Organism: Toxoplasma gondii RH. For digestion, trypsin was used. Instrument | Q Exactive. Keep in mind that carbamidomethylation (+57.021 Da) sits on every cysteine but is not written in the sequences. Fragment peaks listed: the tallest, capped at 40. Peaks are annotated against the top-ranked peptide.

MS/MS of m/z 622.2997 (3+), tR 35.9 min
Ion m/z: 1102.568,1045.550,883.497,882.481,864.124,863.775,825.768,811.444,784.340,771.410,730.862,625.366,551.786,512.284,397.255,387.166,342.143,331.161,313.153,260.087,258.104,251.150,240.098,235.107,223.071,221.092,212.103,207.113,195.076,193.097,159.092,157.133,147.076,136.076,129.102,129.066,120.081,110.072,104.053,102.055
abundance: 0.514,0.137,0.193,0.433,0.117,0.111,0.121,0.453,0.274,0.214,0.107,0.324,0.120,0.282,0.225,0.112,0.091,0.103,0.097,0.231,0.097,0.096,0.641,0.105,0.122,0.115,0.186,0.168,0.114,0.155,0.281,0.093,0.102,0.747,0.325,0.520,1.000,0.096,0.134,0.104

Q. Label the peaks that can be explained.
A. 102.055 a1; 110.072 H immonium; 120.081 F immonium; 129.102 y1-H2O; 136.076 Y immonium; 159.092 W immonium; 193.097 internal-GY-CO; 207.113 internal-FS-CO; 221.092 internal-GY; 235.107 internal-FS; 240.098 b2-H2O; 251.150 internal-HL; 258.104 b2; 260.087 internal-SDG; 387.166 b3-H2O; 397.255 y3; 512.284 y4; 551.786 y9^2+; 625.366 y5; 730.862 y13^2+; 811.444 y6; 882.481 y7; 1045.550 y8; 1102.568 y9

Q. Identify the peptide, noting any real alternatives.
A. EQFSDGVGYAWIDHLK (99%)

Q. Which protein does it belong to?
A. asparagine synthase (glutamine-hydrolyzing) (TGVEG_253430, B9PWN3), residues 482 to 497; it is shared, with other genes numbering 1.